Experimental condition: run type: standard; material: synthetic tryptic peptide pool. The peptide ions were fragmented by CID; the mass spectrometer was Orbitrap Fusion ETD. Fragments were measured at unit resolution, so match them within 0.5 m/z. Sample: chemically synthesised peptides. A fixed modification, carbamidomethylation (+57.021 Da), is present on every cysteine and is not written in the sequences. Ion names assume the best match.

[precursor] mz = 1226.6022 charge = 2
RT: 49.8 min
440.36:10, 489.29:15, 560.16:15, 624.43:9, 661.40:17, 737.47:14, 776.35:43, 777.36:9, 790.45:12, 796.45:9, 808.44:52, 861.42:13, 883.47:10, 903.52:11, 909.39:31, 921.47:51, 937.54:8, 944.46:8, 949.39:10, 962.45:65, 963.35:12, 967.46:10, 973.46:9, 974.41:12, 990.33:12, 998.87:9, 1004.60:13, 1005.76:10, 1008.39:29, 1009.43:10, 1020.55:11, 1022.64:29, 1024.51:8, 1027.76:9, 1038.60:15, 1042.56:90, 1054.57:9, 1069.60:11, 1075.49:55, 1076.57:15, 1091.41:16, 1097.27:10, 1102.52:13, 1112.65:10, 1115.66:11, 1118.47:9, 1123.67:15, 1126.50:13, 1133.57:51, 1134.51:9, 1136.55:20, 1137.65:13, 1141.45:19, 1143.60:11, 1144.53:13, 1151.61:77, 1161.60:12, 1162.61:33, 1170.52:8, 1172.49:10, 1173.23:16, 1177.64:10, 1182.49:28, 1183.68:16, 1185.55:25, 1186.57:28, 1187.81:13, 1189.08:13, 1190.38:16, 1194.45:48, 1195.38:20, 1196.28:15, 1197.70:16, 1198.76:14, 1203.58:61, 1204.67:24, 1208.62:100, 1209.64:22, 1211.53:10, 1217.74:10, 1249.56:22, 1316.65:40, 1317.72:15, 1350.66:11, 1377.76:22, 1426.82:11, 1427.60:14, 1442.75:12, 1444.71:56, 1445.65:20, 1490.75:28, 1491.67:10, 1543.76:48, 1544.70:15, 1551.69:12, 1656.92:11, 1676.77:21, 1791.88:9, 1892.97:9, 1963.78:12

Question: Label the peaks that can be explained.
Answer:
489.29 → y4
560.16 → y5 +A
661.40 → y6 +T
776.35 → y7 +D
962.45 → y8 +W
1075.49 → y9 +L
1203.58 → y10 +Q
1316.65 → y11 +L
1444.71 → y12 +Q
1543.76 → y13 +V
1656.92 → y14 +I
796.45 → b6
909.39 → b7 +I
1008.39 → b8 +V
1136.55 → b9 +Q
1249.56 → b10 +L
1377.76 → b11 +Q
1490.75 → b12 +L
1676.77 → b13 +W
1791.88 → b14 +D
1892.97 → b15 +T
944.46 → y8-18
1185.55 → y10-18
1186.57 → y10-17
1118.47 → b9-18
1217.74 → parent-18^2
777.36 → y7 isotope
963.35 → y8 isotope
1009.43 → b8 isotope
1076.57 → y9 isotope
1137.65 → b9 isotope
1204.67 → y10 isotope
1317.72 → y11 isotope
1445.65 → y12 isotope
1491.67 → b12 isotope
1544.70 → y13 isotope

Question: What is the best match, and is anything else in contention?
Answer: M(+15.99)YLEDQIVQLQLWDTAGQER
Assignment confidence: 90%

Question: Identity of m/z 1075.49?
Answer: m/z 1075.49 is labelled y9, which refers to the last 9 residues (LWDTAGQER), charge 1+.

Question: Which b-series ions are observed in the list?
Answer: b6, b7, b8, b9, b10, b11, b12, b13, b14 and b15.

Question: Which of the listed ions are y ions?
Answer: y4, y5, y6, y7, y8, y9, y10, y11, y12, y13 and y14.